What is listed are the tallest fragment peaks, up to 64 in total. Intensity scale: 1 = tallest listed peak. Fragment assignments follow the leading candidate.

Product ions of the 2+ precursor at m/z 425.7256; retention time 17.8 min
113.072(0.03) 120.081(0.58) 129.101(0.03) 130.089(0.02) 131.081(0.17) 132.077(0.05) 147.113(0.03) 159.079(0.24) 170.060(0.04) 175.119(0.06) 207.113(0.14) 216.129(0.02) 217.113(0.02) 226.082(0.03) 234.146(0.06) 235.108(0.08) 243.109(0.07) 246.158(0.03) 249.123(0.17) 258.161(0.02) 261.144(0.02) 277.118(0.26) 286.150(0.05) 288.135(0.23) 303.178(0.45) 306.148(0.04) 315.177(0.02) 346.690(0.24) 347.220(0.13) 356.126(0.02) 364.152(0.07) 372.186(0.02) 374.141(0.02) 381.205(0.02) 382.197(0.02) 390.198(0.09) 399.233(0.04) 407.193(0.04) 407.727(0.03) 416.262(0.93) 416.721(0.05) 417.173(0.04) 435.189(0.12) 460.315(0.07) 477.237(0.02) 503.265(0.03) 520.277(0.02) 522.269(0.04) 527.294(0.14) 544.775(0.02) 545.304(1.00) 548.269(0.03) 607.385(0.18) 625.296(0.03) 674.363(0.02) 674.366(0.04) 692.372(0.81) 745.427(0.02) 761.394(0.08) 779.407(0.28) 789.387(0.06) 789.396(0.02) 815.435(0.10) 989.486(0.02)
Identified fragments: 175.119 y1, 246.158 y2, 303.178 y3, 416.262 y4, 545.304 y5, 692.372 y6, 346.690 y6 2+, 779.407 y7, 159.079 b2, 306.148 b3, 435.189 b4, 548.269 b5, 286.150 y3-NH3, 399.233 y4-NH3, 527.294 y5-H2O, 674.363 y6-H2O, 761.394 y7-H2O, 381.205 y7-H2O 2+, 288.135 b3-H2O, 417.173 b4-H2O, 131.081 a2, 407.193 a4, 520.277 a5, 416.721 p-H2O 2+, 207.113 int SF-CO, 235.108 int SF, 249.123 int FE-CO, 277.118 int FE, 364.152 int SFE, 477.237 int SFEI, 120.081 Imm-F
Proposed sequence: ASFEIGAR
Confidence: 99%
Modifications: none; Chemical formula: C37H59N11O12; Theoretical neutral mass: 849.4345 Da; Matched intensity: 82%; Bond coverage: 7 of 7; Measured neutral mass: 849.437 Da; Order not fixed by the main ion series: none

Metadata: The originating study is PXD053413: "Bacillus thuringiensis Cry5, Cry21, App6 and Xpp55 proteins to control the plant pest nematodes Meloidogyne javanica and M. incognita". The sample is from Bacillus thuringiensis. Protease for the digest: trypsin. For these measurements the instrument was TripleTOF 6600.